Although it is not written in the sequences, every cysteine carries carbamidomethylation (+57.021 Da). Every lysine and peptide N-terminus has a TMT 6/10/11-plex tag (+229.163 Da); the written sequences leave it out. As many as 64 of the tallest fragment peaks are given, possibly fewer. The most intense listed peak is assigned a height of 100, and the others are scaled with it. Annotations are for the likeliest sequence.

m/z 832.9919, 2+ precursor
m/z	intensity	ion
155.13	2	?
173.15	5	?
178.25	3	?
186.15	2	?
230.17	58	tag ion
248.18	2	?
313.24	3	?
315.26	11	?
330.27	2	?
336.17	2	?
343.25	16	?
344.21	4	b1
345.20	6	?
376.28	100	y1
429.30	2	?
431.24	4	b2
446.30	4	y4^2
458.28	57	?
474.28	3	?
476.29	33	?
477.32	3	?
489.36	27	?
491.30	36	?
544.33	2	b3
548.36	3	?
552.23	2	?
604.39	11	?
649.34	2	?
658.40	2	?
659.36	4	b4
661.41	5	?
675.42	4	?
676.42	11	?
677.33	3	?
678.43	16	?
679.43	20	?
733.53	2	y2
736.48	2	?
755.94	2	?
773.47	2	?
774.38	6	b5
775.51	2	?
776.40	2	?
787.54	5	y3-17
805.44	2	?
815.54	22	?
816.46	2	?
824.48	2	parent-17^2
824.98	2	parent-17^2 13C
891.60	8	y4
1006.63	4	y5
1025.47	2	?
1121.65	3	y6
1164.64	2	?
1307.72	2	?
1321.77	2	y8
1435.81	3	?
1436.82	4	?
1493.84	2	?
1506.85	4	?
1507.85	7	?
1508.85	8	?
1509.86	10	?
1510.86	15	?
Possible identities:
1. NSLDDSAKK, probability 99%
Molecular formula: C63[13C]12H128N15[15N]3O23
Error: -1.3 ppm
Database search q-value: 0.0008
Neutral mass: 1663.969 Da
Order not shown by the fragments: S6-A7

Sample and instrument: Organisms in this study: Homo sapiens and Bos taurus. Conditions of this sample: strain: MM.1S; material: cells. Digestion of the proteins employed trypsin. Mass spectrometer Orbitrap Fusion Lumos, fragmentation HCD.